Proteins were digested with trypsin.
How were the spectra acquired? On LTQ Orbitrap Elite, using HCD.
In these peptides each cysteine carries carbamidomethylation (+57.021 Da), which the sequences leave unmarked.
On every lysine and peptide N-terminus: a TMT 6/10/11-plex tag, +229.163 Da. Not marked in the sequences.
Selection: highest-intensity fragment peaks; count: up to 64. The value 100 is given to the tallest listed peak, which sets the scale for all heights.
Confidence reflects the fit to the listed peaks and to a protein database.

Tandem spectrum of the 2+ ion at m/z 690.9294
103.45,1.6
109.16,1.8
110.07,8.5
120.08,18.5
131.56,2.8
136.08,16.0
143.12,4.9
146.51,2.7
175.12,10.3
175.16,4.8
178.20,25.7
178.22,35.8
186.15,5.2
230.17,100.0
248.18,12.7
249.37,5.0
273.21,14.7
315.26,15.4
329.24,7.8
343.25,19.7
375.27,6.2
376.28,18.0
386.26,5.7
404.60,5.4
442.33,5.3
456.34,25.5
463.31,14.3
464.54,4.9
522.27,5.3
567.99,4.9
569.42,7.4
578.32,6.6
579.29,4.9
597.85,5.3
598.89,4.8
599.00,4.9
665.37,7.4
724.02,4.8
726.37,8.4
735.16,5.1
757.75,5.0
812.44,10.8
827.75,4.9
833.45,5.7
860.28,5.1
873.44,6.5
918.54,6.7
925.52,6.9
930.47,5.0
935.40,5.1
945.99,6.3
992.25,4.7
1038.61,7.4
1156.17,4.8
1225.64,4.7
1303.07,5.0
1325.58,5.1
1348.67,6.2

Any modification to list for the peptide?
No reportable modification.

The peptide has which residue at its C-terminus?
That is lysine (K).

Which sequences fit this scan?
{"ILIFSDSK": "near certain, 99%"}

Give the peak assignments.
F immonium 120.08 | tag ion 230.17 | a1 315.26 | b1 343.25 | y1 376.28 | b2 456.34 | y2 463.31 | b3 569.42 | y4 665.37 | y5 812.44 | b6 918.54 | y6 925.52 | y7 1038.61

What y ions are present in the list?
y1, y2, y4, y5, y6 and y7.

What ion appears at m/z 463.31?
Ion: y2. m/z: 463.31. Corresponds to the last 2 residues (SK), charge 1+.